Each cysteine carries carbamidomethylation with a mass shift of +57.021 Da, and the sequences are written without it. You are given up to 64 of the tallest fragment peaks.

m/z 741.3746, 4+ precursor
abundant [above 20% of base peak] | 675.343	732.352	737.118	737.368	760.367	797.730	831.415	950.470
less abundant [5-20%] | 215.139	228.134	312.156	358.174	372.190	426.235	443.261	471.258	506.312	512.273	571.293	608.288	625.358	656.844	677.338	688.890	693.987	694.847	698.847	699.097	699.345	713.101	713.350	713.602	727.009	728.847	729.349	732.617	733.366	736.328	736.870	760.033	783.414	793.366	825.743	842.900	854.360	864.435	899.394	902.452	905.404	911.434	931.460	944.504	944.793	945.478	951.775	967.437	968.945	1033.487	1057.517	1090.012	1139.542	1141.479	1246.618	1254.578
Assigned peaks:
783.414	y(6)+
571.293	y(9)++
728.847	y(12)++
793.366	y(13)++
842.900	y(14)++
911.434	y(15)++
968.945	y(16)++
1090.012	y(18)++
727.009	y(18)+++
1139.542	y(19)++
760.033	y(19)+++
797.730	y(20)+++
1246.618	y(21)++
831.415	y(21)+++
864.435	y(22)+++
902.452	y(23)+++
931.460	y(24)+++
698.847	y(24)++++
950.470	y(25)+++
713.101	y(25)++++
372.190	b(4)+
471.258	b(5)+
443.261	a(5)+
736.870	p-H2O++++
737.118	p-NH3++++
215.139	int. TI
358.174	int. NKD
699.097	y(24)++++ iso1
699.345	y(24)++++ iso2
713.350	y(25)++++ iso1
713.602	y(25)++++ iso2
729.349	y(12)++ iso1
737.368	p-NH3++++ iso1
760.367	y(19)+++ iso1
Possible sequences: {"IGSNVTIVNKDHVEEADRSDQGFYIR": "99%"}
Mods: none | Calculated mass: 2961.4581 Da | Precursor error: +3.8 ppm | Share of listed intensity explained: 65% | Cleavages seen: 15 of 25 | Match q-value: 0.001 | Observed mass: 2961.469 Da | Order not fixed by the main ion series: N9-K10, E15-D17, R18-D20, Q21-R26

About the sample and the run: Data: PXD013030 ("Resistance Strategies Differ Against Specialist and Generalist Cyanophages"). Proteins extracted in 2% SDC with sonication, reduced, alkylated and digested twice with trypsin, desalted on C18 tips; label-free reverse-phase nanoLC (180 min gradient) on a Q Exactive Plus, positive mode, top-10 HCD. Sample conditions: organism: Synechococcus; treatment: cyanophage infection. Cleavage enzyme: trypsin. Fragmentation by HCD.